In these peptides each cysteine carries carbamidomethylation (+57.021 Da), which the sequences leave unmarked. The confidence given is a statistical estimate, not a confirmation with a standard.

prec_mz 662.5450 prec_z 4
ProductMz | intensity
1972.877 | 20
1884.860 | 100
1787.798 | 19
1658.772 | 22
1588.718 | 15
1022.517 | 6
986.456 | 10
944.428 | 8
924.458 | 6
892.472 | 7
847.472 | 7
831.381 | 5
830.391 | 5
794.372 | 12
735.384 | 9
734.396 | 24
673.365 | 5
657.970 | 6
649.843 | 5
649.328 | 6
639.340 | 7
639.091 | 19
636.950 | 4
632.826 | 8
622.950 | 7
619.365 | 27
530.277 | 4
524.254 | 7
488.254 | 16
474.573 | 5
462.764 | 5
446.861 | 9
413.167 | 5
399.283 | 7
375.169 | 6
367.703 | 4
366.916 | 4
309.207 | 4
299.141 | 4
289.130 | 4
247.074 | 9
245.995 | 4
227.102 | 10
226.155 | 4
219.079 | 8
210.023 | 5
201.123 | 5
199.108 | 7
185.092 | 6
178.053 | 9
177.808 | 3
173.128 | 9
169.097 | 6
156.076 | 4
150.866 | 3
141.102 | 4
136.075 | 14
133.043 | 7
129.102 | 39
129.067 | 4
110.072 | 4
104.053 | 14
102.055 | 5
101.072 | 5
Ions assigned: 734.40 -> y6, 367.70 -> y6^2, 847.47 -> y7, 632.83 -> y10^2, 794.37 -> y12^2, 1658.77 -> y13, 1787.80 -> y14, 1884.86 -> y15, 986.46 -> y16^2, 657.97 -> y16^3, 247.07 -> b2, 219.08 -> a2, 102.06 -> imm. E, 104.05 -> imm. M, 133.04 -> imm. C(cam), 136.08 -> imm. Y
Sequences that fit:
1. MDDNSLSPEACYECKINGYPKR (90%)
Molecular formula: C110H171N31O39S3
Monoisotopic mass: 2646.1513 Da
Mass error: -0.1 ppm
Share of listed intensity explained: 42%
Backbone bonds with an ion: 9 of 21
Order taken from the database: M1-D2, D3-L6, C11-Y12, E13-K15, N17-R22

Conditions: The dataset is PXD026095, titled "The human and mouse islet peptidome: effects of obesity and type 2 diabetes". Organisms in this study: Homo sapiens and Mus musculus. Prep note: protease digestion skipped. What were the spectra measured on? Q Exactive.